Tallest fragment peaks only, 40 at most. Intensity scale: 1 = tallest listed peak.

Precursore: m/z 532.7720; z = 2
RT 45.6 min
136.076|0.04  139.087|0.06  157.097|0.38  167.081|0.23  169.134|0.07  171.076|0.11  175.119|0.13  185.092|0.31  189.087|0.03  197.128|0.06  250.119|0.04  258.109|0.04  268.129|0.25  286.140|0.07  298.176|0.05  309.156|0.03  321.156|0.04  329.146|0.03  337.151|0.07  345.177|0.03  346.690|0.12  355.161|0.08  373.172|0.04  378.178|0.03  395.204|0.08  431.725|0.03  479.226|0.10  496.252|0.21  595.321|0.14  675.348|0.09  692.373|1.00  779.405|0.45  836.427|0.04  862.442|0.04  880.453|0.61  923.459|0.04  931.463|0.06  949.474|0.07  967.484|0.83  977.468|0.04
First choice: PSTSPVTGYR (very high)
Modifications: none
Formula: C46H73N13O16
Theoretical neutral mass: 1063.5298 Da
Error: -0.4 ppm
Backbone bonds with an ion: 8 of 9
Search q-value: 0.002
Source protein: Fibronectin (Fn1, P11276)
Organism: Mus musculus
Annotation: 136.076 is Y immonium, 157.097 is a2, 167.081 is b2-H2O, 169.134 is int PV-CO, 171.076 is int ST-H2O, 175.119 is y1, 185.092 is b2, 189.087 is int ST, 197.128 is int PV, 268.129 is b3-H2O, 286.140 is b3, 298.176 is int PVT, 321.156 is y2-NH3, 345.177 is a4, 346.690 is y6++, 355.161 is b4-H2O, 373.172 is b4, 378.178 is y3-NH3, 395.204 is y3, 431.725 is y8-H2O++, 479.226 is y4-NH3, 496.252 is y4, 595.321 is y5, 675.348 is y6-NH3, 692.373 is y6, 779.405 is y7, 862.442 is y8-H2O, 880.453 is y8, 949.474 is y9-H2O, 967.484 is y9

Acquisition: Species sampled: Mus musculus. Sample details: material: liver extracellular matrix scaffold; genotype: wild type (Mfap2+/+ littermate); treatment: carbon tetrachloride (CCl4) injection; time: 8 weeks of CCl4; extract: decellularized insoluble matrix, in-solution digest. Proteolysis: trypsin. The fragmentation method was HCD, and the measurements were made on LTQ Orbitrap Elite.